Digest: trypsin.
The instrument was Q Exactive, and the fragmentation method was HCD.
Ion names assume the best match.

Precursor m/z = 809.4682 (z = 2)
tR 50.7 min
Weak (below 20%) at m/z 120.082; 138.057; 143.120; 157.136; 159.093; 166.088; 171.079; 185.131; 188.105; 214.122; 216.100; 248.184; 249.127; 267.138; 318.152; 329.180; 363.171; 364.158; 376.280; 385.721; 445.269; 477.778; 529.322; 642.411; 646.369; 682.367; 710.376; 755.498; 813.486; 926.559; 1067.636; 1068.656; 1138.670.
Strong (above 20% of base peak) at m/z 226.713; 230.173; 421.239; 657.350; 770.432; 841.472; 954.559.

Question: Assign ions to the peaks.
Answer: immonium F = 120.082, internal LA-CO = 157.136, y1 = 166.088, internal LA = 185.131, internal NT-CO = 188.105, internal VN = 214.122, internal NT = 216.100, intact tag = 230.173, y2-H2O = 249.127, y2 = 267.138, y3-H2O = 363.171, y3-NH3 = 364.158, b2 = 445.269, y6-H2O = 646.369, b4 = 657.350, b5 = 770.432, a6 = 813.486, b6 = 841.472, a7 = 926.559, b7 = 954.559, b8 = 1067.636, b8 13C = 1068.656, b9 = 1138.670

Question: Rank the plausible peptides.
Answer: [TMT6plex]-SQPDLAILAVNTF
Confidence: almost certain

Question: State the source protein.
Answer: Beta-adaptin-like protein B (BETAB-AD, Q9SUS3), residues 81 to 93 (other genes whose proteins hold it: 4).

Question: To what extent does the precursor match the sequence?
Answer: The calculated m/z equals 809.4561; accordingly, the error equals +14.9 ppm.

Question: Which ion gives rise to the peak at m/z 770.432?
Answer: You are looking at b5 at m/z 770.432, which corresponds to the first 5 residues (SQPDL), charge 1+.